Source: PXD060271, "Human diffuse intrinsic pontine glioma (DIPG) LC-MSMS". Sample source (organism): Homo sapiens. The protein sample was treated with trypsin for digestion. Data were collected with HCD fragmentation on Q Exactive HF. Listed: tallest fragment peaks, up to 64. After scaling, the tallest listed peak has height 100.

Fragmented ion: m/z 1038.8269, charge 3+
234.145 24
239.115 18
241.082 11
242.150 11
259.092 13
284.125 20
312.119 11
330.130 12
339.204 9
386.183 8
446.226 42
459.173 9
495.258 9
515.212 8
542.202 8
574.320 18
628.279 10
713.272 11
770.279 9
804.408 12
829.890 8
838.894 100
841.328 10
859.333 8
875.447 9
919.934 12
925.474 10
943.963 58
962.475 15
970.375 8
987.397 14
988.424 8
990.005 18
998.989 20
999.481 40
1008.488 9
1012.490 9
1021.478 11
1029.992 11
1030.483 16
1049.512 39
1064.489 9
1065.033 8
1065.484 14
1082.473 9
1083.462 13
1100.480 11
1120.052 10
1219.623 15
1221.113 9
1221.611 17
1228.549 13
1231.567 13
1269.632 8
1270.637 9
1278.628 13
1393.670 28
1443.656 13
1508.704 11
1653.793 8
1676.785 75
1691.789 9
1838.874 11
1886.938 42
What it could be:
* EAEETNGGAQIQPLPADC(+71.04)GISSATEKPDSK (confidence 0.95)
Formula: C128H208N36O52S
Error: +4.2 ppm
Explained intensity: 75%
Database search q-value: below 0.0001
Source protein: ERBB receptor feedback inhibitor 1 (ERRFI1, Q9UJM3)
Position in protein: 413-442
Taxon: Homo sapiens
Interpreted peaks: 838.89: y16++; 1676.79: y16; 943.96: y18++; 1886.94: y18; 446.23: y4; 999.48: y19-NH3++; 1049.51: y10; 1393.67: y13; 234.15: y2; 998.99: y19-H2O++; 284.13: int. PAD; 574.32: y5; 1221.61: y24++ iso1; 1219.62: y12; 962.48: y9; 987.40: b10; 259.09: int. EE; 1083.46: b11-NH3; 1228.55: b12; 330.13: b3; 804.41: y7; 312.12: b3-H2O; 1508.70: y14; 713.27: b7-H2O; 1100.48: b11; 241.08: int. EE-H2O; 242.15: int. QI; 628.28: int. PADC(+71.04)GI; 841.33: b9-H2O; 1120.05: y21-NH3++; 1221.11: y24++; 459.17: b4; 1082.47: b11-H2O; 875.45: y8; 339.20: int. IQP; 542.20: b5-H2O; 970.38: b10-NH3; 829.89: y16-H2O++; 859.33: b9; 1269.63: y25-NH3++